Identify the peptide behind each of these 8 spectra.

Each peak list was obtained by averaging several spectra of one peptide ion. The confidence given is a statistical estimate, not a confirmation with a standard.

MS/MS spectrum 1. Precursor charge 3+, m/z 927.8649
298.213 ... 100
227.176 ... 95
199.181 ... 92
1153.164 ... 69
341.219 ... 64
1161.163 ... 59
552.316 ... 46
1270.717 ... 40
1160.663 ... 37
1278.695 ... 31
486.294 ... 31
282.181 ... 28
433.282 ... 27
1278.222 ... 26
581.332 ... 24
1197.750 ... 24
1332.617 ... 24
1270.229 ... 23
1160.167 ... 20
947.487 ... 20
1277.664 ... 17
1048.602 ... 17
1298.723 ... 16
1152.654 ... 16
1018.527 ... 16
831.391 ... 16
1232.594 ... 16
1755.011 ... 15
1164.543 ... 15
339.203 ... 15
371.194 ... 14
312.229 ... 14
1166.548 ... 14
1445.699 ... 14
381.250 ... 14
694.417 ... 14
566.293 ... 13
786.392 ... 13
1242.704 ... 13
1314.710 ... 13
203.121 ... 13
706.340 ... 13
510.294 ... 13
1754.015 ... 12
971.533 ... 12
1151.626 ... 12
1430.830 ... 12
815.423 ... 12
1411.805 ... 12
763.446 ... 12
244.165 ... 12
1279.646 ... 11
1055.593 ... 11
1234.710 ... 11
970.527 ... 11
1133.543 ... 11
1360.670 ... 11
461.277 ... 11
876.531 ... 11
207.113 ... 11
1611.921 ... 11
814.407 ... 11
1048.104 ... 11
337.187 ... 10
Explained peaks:
a2: 199.181
b2: 227.176
y2: 244.165
PIA internal: 282.181
b3: 298.213
y3: 341.219
AVEA internal: 371.194
PIAV internal: 381.250
a4: 433.282
b4: 461.277
PIAVE internal: 510.294
y5: 552.316
PIAVEA internal: 581.332
b11-H2O: 1152.654
y21 2+: 1161.163
y22 2+: 1242.704
y23 2+: 1278.222
y11: 1298.723
y12: 1411.805
y14: 1611.921
Call: LIAYPIAVEAL[Oxidation]SLIYNKDLLPNPPK - 0.90
PTMs: oxidation on L11
Species: Escherichia coli

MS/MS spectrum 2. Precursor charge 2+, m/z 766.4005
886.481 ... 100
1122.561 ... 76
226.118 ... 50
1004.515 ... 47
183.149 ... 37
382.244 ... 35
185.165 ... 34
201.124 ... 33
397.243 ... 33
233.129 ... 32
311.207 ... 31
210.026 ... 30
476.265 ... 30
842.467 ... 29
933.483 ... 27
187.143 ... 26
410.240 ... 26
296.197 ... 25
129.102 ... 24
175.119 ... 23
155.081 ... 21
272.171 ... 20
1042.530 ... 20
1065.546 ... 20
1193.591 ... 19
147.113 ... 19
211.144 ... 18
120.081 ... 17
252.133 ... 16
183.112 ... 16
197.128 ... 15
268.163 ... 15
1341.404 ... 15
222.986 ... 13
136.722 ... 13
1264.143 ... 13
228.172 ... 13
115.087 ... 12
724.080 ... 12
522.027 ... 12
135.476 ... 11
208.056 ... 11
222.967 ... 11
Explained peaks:
y1: 175.119
b3: 226.118
GPL internal: 268.163
PVV internal: 296.197
a5: 382.244
b5: 410.240
y4: 476.265
y8: 886.481
y9: 1065.546
y10: 1122.561
y11: 1193.591
Call: AGPLAGY[Oxidation]PVVDMGIR - 0.99
PTMs: oxidation on Y7
Species: Escherichia coli

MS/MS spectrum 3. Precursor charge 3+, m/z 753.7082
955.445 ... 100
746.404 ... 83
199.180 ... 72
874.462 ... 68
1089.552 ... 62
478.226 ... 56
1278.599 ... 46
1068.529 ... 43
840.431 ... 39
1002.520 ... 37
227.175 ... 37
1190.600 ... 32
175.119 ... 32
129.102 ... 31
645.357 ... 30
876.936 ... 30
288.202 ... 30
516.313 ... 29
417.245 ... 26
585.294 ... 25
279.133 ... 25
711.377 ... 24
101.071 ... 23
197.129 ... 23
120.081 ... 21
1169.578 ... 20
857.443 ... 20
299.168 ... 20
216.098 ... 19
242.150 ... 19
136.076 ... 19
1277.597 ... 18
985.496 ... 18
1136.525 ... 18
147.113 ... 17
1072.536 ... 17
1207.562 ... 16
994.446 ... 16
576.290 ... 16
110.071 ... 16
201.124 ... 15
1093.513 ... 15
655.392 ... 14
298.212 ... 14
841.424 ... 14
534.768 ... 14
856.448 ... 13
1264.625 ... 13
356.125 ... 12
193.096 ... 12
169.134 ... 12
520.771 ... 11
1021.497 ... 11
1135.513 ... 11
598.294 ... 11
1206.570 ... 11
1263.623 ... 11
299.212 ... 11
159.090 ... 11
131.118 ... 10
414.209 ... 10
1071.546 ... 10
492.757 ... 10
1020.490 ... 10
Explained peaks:
a2: 101.071
y1: 175.119
SL internal: 201.124
y2: 288.202
b4: 414.209
y3: 417.245
b9 2+: 478.226
y4: 516.313
b10 2+: 534.768
b11-H2O 2+: 576.290
b11 2+: 585.294
b6: 598.294
y5: 645.357
b7: 711.377
y6: 746.404
y7-H2O: 856.448
y7-NH3: 857.443
y7: 874.462
b9: 955.445
y8-H2O: 985.496
b10: 1068.529
y9-H2O: 1072.536
b11: 1169.578
Call: AGREPSLEDLTSQ[Deamidated]QTEVELR - 0.99
PTMs: deamidation on Q13
Species: Escherichia coli

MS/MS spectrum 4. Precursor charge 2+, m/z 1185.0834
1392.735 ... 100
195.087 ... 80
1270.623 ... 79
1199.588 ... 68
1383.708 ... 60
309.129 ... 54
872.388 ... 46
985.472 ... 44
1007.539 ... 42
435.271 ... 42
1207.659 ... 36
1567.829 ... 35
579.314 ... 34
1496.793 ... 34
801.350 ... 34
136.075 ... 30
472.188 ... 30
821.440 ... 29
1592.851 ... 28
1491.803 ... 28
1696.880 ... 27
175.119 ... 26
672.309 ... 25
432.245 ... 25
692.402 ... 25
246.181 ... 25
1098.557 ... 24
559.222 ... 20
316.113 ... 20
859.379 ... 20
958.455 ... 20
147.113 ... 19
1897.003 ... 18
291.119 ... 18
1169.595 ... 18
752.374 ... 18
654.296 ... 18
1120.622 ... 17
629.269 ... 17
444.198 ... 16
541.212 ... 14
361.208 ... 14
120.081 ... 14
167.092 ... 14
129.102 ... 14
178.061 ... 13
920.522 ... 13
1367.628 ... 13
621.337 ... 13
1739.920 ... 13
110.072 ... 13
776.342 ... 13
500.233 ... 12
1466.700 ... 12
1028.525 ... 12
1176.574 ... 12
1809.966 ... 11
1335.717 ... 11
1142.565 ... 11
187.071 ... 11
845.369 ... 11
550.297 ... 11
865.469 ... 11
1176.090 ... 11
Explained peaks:
imm H: 110.072
imm F: 120.081
imm Y: 136.075
a2: 167.092
y1: 175.119
AD internal: 187.071
b2: 195.087
b3-H2O: 291.119
b3: 309.129
y3: 435.271
b5-H2O: 541.212
y4: 550.297
b5: 559.222
y5: 621.337
b6-H2O: 654.296
b6: 672.309
y6: 752.374
b7: 801.350
b8: 872.388
b9: 985.472
y8: 1028.525
b10: 1098.557
b11: 1169.595
parent-NH3 2+: 1176.574
Call: GHNYSLEALLAGN[Deamidated]YLMADLFR - 0.99
PTMs: deamidation on N13
Species: Escherichia coli

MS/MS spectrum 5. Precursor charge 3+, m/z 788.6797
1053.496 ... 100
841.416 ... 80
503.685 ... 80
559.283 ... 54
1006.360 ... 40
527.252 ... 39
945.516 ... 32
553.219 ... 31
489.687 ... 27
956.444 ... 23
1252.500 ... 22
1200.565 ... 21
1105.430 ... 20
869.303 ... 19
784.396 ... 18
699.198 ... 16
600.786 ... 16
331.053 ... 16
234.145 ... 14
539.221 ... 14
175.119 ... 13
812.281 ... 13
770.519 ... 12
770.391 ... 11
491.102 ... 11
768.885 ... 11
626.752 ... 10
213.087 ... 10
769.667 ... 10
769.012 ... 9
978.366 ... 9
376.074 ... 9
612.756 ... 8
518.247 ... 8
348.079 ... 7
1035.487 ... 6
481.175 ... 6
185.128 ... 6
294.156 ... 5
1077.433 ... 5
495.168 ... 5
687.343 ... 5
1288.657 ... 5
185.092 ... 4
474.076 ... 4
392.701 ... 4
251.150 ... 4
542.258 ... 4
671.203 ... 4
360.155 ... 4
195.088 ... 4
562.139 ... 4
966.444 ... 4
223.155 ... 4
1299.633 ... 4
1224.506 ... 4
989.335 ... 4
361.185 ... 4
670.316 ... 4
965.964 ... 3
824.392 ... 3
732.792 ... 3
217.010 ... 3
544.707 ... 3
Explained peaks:
y1: 175.119
PD-CO internal: 185.092
GH internal: 195.088
PD internal: 213.087
HL-CO internal: 223.155
HL internal: 251.150
GHV internal: 294.156
FPD internal: 360.155
y3: 361.185
y7 2+: 392.701
y10-H2O 2+: 518.247
y10 2+: 527.252
y5-NH3: 542.258
y5: 559.283
y11 2+: 600.786
y6-NH3: 670.316
y6: 687.343
y7: 784.396
y8-NH3: 824.392
y8: 841.416
y9: 956.444
y10-H2O: 1035.487
y10: 1053.496
y11: 1200.565
y12: 1299.633
Call: C[Carbamidomethyl]GNCDAHLGHVFPDGPQPTGER - 0.90
PTMs: carbamidomethylation on C1
Species: Escherichia coli

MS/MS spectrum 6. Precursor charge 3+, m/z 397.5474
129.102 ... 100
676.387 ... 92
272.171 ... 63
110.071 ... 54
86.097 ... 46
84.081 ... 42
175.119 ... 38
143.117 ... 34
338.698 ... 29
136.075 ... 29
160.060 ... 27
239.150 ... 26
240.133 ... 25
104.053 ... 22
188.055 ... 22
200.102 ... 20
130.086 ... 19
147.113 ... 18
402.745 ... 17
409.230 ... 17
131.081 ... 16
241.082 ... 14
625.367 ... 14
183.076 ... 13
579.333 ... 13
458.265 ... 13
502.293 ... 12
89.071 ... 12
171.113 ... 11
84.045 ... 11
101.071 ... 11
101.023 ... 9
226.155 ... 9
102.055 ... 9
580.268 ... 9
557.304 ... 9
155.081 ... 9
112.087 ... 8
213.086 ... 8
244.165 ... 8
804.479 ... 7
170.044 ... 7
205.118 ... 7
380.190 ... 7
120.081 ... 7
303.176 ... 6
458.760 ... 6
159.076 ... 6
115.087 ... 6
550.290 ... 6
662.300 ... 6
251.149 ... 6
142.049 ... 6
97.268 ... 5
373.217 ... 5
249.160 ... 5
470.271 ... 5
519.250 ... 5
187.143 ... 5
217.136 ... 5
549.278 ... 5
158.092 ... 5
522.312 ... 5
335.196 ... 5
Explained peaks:
imm Q-NH3: 84.045
imm K-NH3: 84.081
imm L/I: 86.097
imm Q: 101.071
imm H: 110.071
imm R-NH3: 112.087
GL-CO internal: 143.117
PG internal: 155.081
y1-NH3: 158.092
a1: 160.060
GL internal: 171.113
y1: 175.119
b1: 188.055
AQ internal: 200.102
y3 2+: 205.118
KP internal: 226.155
b2-H2O: 241.082
LH internal: 251.149
y2: 272.171
y9 3+: 335.196
y6 2+: 338.698
y7 2+: 402.745
y3: 409.230
y8-NH3 2+: 458.265
y8-NH3 2+ 13C: 458.760
y9 2+: 502.293
y4: 522.312
y5: 579.333
y6: 676.387
y7: 804.479
Call: [Succinyl]-SAQKPGLHPR - 0.99
PTMs: succinylation on the N-terminus
Species: Escherichia coli

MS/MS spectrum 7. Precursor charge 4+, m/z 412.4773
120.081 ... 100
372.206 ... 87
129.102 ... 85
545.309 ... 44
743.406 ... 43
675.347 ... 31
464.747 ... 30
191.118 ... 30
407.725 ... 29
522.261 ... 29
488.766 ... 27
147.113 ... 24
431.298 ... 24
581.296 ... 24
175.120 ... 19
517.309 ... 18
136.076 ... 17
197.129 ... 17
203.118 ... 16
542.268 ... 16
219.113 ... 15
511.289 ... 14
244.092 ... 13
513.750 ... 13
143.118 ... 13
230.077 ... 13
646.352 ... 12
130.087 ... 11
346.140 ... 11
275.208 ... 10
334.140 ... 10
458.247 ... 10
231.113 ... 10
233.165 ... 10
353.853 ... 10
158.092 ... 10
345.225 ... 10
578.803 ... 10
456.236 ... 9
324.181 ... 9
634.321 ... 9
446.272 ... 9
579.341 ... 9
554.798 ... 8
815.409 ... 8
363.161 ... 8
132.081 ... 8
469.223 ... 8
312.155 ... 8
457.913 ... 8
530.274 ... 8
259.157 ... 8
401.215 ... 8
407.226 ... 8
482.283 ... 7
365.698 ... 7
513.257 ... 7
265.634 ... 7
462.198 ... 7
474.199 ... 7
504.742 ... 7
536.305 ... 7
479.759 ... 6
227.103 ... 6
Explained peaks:
imm F: 120.081
y1-NH3: 158.092
y1: 175.120
b5 2+: 259.157
y3: 345.225
y10 3+: 353.853
y12 3+: 401.215
b4: 446.272
y14 3+: 457.913
y14 3+ 13C: 458.247
y4: 482.283
b5: 517.309
y10 2+: 530.274
y5: 579.341
Call: FKGIAAHAANSPHLGR - 0.99
PTMs: none
Species: Escherichia coli

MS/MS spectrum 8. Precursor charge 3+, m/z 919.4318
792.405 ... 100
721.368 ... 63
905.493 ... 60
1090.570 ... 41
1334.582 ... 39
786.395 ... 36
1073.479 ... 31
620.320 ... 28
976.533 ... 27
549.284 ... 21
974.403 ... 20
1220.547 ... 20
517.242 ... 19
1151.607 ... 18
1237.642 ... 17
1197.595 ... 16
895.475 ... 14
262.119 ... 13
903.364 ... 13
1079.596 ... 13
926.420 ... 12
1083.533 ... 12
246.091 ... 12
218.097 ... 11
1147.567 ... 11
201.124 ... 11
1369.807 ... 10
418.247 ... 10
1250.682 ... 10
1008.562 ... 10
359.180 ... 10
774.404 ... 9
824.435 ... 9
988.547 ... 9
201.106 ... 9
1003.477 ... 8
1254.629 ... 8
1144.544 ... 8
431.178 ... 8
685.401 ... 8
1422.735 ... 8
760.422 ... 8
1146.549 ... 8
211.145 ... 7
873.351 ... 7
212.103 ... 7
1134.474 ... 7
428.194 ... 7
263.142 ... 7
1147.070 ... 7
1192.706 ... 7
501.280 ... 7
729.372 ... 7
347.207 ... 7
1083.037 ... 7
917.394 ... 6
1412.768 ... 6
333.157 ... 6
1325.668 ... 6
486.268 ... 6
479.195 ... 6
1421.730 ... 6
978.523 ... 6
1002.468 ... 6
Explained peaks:
b2: 201.124
NP internal: 212.103
FN internal: 262.119
y3: 347.207
y4: 418.247
b4: 431.178
y5: 549.284
y6: 620.320
y7: 721.368
y8-H2O: 774.404
y8: 792.405
b8: 903.364
y9: 905.493
b17-H2O 2+: 917.394
b17 2+: 926.420
b9: 974.403
y10: 976.533
b10: 1073.479
y11: 1090.570
b11: 1220.547
y13: 1325.668
b12: 1334.582
Call: SLDDGFMHAVFNPSF[Deamidated]NALATAMATAR - 0.99
PTMs: deamidation on F15
Species: Escherichia coli

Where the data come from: Sample: Escherichia coli. Fragment ions were generated by HCD.